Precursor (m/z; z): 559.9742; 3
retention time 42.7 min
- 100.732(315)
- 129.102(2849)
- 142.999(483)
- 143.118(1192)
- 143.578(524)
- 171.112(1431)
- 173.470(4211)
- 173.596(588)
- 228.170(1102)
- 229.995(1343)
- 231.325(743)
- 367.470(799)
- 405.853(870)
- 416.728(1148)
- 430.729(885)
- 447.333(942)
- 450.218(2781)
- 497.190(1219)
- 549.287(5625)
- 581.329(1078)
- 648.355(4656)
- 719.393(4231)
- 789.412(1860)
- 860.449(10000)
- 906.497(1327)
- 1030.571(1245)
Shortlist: {"TPEKGYLAVAVVKTSD": 0.90}
Mass error: +1.4 ppm
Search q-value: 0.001
Protein's organism: Bos taurus
Assignments: b8 at 860.449; y5 at 549.287; y6 at 648.355; y7 at 719.393; y4 at 450.218; b7 at 789.412; a2 at 171.112; int(VK) at 228.170; b8++ at 430.729

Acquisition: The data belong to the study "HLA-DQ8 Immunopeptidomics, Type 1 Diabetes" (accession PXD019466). Source organism: Homo sapiens. Conditions of this sample: material: B lymphoblastoid cells (EBV-transformed), HLA-DQ8 immunopurified peptides; extract: anti-HLA-DQ immunoaffinity, acid elution. The samples were not digested with a protease. Acquired on Orbitrap Fusion.